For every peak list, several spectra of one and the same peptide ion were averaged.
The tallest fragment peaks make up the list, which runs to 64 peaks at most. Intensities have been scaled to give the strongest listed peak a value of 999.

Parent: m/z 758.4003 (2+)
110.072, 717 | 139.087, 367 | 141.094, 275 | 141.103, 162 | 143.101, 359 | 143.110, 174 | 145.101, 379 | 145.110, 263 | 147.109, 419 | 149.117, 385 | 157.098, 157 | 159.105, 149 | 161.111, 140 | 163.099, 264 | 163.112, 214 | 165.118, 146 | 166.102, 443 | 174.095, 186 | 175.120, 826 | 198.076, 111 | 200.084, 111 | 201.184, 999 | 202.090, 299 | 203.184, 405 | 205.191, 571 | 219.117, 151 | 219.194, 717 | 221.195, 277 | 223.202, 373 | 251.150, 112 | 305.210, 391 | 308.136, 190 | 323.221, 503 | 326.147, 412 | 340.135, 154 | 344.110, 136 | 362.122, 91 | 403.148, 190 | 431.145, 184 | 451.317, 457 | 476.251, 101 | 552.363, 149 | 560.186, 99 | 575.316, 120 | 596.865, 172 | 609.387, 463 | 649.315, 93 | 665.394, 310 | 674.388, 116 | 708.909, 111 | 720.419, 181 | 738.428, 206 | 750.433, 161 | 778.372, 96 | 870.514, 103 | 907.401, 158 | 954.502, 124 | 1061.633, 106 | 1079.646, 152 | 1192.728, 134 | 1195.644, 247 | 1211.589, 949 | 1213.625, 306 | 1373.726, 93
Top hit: [+304.2054]-PC[+57.0215]SEEGTK[+304.2054]
Posterior probability: 0.90
Mods: an iTRAQ 8-plex tag on the N-terminus, carbamidomethylation on C2 and an iTRAQ 8-plex tag on K8
Elemental formula: C49[13C]14H106N16[15N]2O22S
Monoisotopic mass: 1514.7860 Da
Residues whose order the peaks leave open: P1-C2
Peak identities: 305.21 cleaved tag, 451.32 y(1), 552.36 y(2), 609.39 y(3), 649.32 b(3), 720.42 y(4)-18, 738.43 y(4), 778.37 b(4), 907.40 b(5), 954.50 y(6)

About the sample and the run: The biological source of the sample is Escherichia coli. Dissociation method: HCD.